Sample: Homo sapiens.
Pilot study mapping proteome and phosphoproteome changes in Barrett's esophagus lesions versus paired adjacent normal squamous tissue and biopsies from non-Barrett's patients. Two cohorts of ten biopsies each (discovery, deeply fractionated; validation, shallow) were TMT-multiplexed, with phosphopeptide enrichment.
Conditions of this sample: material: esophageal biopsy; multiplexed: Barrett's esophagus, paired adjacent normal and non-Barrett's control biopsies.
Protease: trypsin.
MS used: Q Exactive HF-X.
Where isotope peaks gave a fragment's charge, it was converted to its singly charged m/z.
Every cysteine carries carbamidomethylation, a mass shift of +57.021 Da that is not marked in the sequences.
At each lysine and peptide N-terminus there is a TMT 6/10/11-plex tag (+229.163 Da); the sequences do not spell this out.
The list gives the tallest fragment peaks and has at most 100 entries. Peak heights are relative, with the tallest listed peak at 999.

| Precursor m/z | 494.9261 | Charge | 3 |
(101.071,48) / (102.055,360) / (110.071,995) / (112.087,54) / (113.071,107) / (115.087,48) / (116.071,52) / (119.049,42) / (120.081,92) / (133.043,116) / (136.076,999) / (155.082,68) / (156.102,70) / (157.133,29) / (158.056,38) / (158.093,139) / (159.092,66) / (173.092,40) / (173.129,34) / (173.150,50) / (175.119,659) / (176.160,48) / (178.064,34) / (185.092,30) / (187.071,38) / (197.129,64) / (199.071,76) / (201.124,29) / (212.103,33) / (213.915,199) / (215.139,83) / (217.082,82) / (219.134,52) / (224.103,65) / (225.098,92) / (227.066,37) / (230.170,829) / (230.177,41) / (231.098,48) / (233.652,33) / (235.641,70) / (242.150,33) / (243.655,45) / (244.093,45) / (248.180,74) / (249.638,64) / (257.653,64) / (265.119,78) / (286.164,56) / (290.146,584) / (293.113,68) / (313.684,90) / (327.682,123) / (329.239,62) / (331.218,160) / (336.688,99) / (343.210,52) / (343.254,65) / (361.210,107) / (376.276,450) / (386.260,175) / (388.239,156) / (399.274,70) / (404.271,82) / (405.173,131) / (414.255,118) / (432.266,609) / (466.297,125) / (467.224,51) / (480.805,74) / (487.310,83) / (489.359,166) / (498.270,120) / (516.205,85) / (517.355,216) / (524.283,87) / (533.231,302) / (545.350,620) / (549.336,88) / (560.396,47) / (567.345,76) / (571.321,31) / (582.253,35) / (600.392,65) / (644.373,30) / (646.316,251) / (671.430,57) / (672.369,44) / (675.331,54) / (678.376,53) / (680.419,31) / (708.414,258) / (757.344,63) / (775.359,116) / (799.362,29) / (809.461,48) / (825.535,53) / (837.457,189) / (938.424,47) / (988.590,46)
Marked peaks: 175.119: y(1); 290.146: y(2); 405.173: y(3); 533.231: y(4); 646.316: y(5); 775.359: y(6); 938.424: y(7); 331.218: b(1); 432.266: b(2); 545.350: b(3); 708.414: b(4); 837.457: b(5); 158.093: y(1)-NH3; 516.205: y(4)-NH3; 757.344: y(6)-H2O; 414.255: b(2)-H2O; 404.271: a(2); 517.355: a(3); 680.419: a(4); 809.461: a(5); 197.129: internal TI-H2O; 215.139: internal TI; 242.150: internal IQ; 244.093: internal QD; 265.119: internal YE-CO; 293.113: internal YE; 101.071: imm Q; 102.055: imm E; 112.087: imm R-NH3; 136.076: imm Y; 230.170: intact tag
Leading candidate: TTIYEIQDDR
How sure: 0.99
Competing matches: none
PTMs: only the fixed ones; Formula: C61[13C]4H104N15[15N]O23; Calculated mass: 1481.7565 Da; Error: -0.0 ppm; Explained intensity: 55%; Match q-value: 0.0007; Protein: Gamma-interferon-inducible protein 16 (IFI16, Q16666); Neutral mass: 1481.756 Da; Order taken from the database: none